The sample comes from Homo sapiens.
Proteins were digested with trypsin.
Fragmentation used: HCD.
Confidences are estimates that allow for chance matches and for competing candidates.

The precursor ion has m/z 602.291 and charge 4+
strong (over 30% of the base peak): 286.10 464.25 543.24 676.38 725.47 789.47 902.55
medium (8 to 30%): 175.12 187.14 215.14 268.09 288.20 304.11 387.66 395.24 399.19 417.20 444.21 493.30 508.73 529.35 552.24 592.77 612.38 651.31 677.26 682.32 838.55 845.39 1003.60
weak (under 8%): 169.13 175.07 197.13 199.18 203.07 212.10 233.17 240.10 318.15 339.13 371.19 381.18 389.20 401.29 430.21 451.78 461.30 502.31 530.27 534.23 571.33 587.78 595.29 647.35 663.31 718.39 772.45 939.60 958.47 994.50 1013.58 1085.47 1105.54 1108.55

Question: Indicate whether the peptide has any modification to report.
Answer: None.

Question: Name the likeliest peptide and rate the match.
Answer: HTHEGDPLESVVFIYSMPGYK
How sure: 99%

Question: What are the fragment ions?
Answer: internal PGY = 318.15; b6++ = 339.13; b7++ = 387.66; b8++ = 444.21; y4 = 464.25; b9++ = 508.73; b10-H2O++ = 543.24; b10++ = 552.24; b11-H2O++ = 592.77; y5 = 595.29; b12++ = 651.31; b6 = 677.26; y6 = 682.32; y7 = 845.39; y8 = 958.47; b10-H2O = 1085.47; y9 = 1105.54

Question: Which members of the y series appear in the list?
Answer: y4, y5, y6, y7, y8 and y9.